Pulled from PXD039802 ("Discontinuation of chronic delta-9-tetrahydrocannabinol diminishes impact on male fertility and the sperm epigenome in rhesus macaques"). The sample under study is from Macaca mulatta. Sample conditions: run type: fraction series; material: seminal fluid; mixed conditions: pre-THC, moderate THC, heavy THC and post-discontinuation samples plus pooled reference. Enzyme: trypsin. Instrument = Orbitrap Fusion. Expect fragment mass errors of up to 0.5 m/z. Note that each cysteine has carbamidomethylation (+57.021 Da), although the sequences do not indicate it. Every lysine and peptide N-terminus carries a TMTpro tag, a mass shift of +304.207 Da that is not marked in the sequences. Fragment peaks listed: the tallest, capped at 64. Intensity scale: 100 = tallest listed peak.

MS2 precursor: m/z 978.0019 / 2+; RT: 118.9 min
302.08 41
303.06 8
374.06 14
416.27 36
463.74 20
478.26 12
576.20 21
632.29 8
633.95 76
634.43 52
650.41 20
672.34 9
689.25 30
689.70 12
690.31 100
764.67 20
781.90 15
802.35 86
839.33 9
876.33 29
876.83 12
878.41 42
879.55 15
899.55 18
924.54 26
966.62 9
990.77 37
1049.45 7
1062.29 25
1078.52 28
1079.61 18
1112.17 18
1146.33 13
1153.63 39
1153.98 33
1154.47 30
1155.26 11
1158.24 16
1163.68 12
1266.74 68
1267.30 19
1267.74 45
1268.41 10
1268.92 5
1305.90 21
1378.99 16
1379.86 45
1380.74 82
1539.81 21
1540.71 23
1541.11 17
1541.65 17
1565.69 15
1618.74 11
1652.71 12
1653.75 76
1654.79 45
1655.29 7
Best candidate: SEENILYLLCNPW, high
PTMs: only the fixed ones
Formula: C83[13C]7H136N18[15N]2O26S
Calculated mass: 1953.9831 Da
Error: +3.1 ppm
Share of listed intensity explained: 43%
Bond coverage: 8 of 12
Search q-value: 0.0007
Protein's organism: Macaca mulatta
Precursor neutral mass: 1953.989 Da
Peak labels: y2 (302.08), y3 (416.27), y4 (576.20), b3-H2O (632.29), b3 (650.41), y5-NH3 (672.34), y5 (689.25), y6 (802.35), b6 (990.77), y8 (1078.52), y8 13C (1079.61), b7 (1153.63), b8 (1266.74), y10 (1305.90), b9 (1379.86), b10 (1539.81), b10 13C (1540.71), b11 (1653.75), b11 13C (1654.79)